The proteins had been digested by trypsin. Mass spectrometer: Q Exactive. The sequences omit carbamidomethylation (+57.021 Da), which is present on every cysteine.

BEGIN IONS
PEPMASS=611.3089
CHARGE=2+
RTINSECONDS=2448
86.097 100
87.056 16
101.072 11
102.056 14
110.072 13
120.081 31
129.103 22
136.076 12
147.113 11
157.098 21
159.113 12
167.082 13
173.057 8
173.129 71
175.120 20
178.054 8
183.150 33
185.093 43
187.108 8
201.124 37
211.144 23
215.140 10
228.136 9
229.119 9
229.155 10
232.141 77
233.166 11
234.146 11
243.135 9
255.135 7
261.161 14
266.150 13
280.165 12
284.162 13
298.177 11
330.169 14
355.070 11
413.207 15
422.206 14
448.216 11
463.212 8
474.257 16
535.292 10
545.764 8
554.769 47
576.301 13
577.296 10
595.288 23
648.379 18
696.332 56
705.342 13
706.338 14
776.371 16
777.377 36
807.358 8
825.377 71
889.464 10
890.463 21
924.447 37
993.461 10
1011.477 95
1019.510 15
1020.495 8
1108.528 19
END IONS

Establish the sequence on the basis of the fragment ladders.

The precursor, m/z 611.3089 with charge state 2+, has neutral mass 1220.603 Da.

Start at 19.018 (water plus a proton) and follow the y series from the C-terminus:
y1 175.120: +156.102 = R
y2 232.141: +57.021 = G
y4 448.216: +216.075 = a gap, perhaps D + T, or E + S
y5 595.288: +147.072 = F
y6 696.332: +101.044 = T
y7 825.377: +129.045 = E
y8 924.447: +99.070 = V
y9 1011.477: +87.030 = S
y10 1108.528: +97.051 = P
Interval from the last y ion to the full peptide (MH+): 113.08 = L/I

From a start of one proton (1.007), the b ions read from the N-terminal end:
b2 211.144: +210.137 = a gap, perhaps L/I + P
b3 298.177: +87.033 = S

The steps fix LPSVETF[gap 216.075]GR, where a mass stands for residues that they leave open. Mass does not tell L from I, so L stands for either.

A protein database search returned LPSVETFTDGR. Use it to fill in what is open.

216.075 = TD (calculated 216.075)
The peptide's calculated mass is 1220.604 Da.

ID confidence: 99%
Assigned peaks: 175.12 is y(1) +R, 232.14 is y(2) +G, 448.22 is y(4) +TD, 595.29 is y(5) +F, 696.33 is y(6) +T, 825.38 is y(7) +E, 924.45 is y(8) +V, 1011.48 is y(9) +S, 1108.53 is y(10) +P, 554.77 is y(10)++, 211.14 is b(2) +LP, 298.18 is b(3) +S, 807.36 is y(7)-H2O, 993.46 is y(9)-H2O, 545.76 is y(10)-H2O++, 280.17 is b(3)-H2O, 183.15 is a(2), 157.10 is int PS-CO, 159.11 is int SV-CO, 167.08 is int PS-H2O, 173.06 is int DG, 185.09 is int PS, 187.11 is int SV, 201.12 is int VE-CO, 229.12 is int VE, 266.15 is int PSV-H2O, 284.16 is int PSV, 330.17 is int VET, 413.21 is int PSVE, 86.10 is imm L/I, 102.06 is imm E, 120.08 is imm F